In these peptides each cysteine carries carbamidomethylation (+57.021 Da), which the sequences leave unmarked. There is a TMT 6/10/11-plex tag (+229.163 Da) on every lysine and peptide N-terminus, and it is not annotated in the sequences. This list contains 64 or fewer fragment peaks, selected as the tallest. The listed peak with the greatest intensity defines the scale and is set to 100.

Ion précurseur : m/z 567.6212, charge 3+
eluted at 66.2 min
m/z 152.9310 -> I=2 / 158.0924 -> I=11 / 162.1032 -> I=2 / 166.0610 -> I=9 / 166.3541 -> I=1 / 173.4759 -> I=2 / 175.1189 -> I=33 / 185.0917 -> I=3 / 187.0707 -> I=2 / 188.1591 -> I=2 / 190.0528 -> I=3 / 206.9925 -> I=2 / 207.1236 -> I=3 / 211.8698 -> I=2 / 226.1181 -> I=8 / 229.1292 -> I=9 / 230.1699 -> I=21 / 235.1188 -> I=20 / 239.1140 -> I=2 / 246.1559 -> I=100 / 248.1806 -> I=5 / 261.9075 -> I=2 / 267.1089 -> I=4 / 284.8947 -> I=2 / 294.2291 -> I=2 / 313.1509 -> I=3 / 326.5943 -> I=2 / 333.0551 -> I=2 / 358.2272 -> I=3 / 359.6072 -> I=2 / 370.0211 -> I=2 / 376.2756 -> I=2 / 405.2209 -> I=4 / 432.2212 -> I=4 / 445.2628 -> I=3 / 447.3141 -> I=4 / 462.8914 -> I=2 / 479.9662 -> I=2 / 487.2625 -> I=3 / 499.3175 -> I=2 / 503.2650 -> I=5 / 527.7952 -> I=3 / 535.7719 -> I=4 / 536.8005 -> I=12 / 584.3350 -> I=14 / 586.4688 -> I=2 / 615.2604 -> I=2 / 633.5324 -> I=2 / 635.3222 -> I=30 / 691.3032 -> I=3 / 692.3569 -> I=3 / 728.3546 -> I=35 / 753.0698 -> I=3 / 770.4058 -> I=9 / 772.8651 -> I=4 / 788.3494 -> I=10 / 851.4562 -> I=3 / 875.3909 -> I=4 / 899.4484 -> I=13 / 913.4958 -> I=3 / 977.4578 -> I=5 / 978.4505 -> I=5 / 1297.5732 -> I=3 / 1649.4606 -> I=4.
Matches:
  AGSRPQSPSGDADAR | firm
Modifications: only the fixed ones; Elemental formula: C65[13C]4H114N23[15N]O26; Precursor mass error: -1.3 ppm; Share of listed intensity explained: 64%; Bonds covered: 8 of 14; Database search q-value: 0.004; Observed mass: 1699.842 Da
Ions assigned: 175.1189 y1+, 246.1559 y2+, 432.2212 y4+, 691.3032 y7+, 788.3494 y8+, 875.3909 y9+, 358.2272 b2+, 445.2628 b3+, 913.4958 b7+, 635.3222 b11++, 728.3546 b13++, 158.0924 y1-NH3+, 229.1292 y2-NH3+, 584.3350 b4-NH3+, 405.2209 b6-NH3++, 185.0917 SP internal, 187.0707 DA internal, 226.1181 PQ internal, 313.1509 PQS internal, 230.1699 cleaved tag

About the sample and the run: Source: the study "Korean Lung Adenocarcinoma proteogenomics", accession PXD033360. Source organism: Homo sapiens. Conditions of this sample: material: lung tissue; clinical group: never-smoker lung adenocarcinoma without EGFR or ALK alteration; extract: tryptic peptides, high-pH reversed-phase fraction, global proteome; fraction: 13. Protease: trypsin. For these measurements the instrument was Q Exactive and fragmentation was done by HCD.